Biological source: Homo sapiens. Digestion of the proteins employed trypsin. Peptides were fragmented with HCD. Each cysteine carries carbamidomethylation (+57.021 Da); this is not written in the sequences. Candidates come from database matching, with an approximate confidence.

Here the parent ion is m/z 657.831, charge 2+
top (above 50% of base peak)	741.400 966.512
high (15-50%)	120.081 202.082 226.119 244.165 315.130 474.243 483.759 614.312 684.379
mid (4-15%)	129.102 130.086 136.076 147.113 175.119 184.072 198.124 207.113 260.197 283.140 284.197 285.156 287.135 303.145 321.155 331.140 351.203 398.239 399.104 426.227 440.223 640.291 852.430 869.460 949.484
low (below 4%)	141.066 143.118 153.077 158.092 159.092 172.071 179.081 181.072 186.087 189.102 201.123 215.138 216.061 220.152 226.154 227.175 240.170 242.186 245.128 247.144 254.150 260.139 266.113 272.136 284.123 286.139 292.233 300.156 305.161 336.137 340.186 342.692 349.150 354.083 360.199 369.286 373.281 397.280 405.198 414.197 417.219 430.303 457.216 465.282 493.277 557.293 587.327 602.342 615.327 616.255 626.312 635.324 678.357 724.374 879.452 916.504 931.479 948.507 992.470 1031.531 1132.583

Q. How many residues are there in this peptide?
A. Residues: 13.

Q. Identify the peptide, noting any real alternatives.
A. (+43.01)-ASFPQGPIGGANR (prob. 99%)

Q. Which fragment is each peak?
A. 120.081 imm(F), 158.092 y1-NH3, 175.119 y1, 184.072 b2-H2O, 186.087 internal QG, 198.124 internal PQ-CO, 202.082 b2, 226.119 internal PQ, 245.128 internal FP, 272.136 y2-NH3, 283.140 internal PQG, 321.155 a3, 331.140 b3-H2O, 342.692 y7^2, 349.150 b3, 360.199 y3, 417.219 y4, 457.216 y5-NH3, 474.243 y5, 483.759 y10^2, 493.277 internal PQGPI, 557.293 y11^2, 587.327 y6, 684.379 y7, 724.374 y8-NH3, 741.400 y8, 852.430 y9-NH3, 869.460 y9, 949.484 y10-NH3, 966.512 y10

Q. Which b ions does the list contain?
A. b2 and b3.

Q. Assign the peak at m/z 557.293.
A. What appears at m/z 557.293 is y11^2, namely the last 11 residues (FPQGPIGGANR), charge 2+.